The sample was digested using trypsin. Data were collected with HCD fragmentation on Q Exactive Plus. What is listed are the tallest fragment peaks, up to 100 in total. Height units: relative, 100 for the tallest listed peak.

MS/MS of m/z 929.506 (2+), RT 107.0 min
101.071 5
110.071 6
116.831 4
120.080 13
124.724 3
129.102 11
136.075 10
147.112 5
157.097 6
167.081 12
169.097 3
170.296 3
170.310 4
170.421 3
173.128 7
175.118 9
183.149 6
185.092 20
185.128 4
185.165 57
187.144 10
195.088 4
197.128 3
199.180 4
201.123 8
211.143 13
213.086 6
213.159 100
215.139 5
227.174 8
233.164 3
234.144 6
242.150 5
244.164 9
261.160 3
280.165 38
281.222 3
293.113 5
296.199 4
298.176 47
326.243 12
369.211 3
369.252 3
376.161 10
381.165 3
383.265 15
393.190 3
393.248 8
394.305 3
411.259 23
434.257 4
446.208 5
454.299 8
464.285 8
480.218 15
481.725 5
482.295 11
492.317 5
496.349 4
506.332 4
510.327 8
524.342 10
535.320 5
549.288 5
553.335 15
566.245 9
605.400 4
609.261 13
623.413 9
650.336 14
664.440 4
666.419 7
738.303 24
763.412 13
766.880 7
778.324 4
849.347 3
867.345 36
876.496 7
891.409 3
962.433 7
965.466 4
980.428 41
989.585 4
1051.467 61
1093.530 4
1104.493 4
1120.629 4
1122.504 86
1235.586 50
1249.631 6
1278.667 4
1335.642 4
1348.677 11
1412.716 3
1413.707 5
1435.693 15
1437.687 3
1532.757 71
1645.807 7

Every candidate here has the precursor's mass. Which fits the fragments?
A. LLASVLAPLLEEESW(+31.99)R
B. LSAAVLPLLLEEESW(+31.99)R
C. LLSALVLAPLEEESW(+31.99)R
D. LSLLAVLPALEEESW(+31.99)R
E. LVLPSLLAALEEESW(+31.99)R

Which one? E, LVLPSLLAALEEESW(+31.99)R. Ion matches (b and y): 9 for A, 9 for B, 8 for C, 9 for D and 18 for E.

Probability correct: 90%
Annotation: 157.10 = int PS-CO; 167.08 = int PS-H2O; 173.13 = int SL-CO; 175.12 = y1; 183.15 = int LP-CO; 185.09 = int PS; 185.13 = int LA; 185.17 = a2; 199.18 = int LL-CO; 201.12 = int SL; 211.14 = int LP; 213.16 = b2; 227.17 = int LL; 280.17 = int LPS-H2O; 298.18 = int LPS; 326.24 = b3; 376.16 = y2-NH3; 393.19 = y2; 411.26 = int LPSL; 480.22 = y3; 482.30 = int PSLLA; 492.32 = b5-H2O; 510.33 = b5; 553.34 = int PSLLAA; 605.40 = b6-H2O; 609.26 = y4; 623.41 = b6; 738.30 = y5; 766.88 = y13^2; 867.35 = y6; 980.43 = y7; 1051.47 = y8; 1104.49 = y9-H2O; 1122.50 = y9; 1235.59 = y10; 1348.68 = y11; 1435.69 = y12; 1532.76 = y13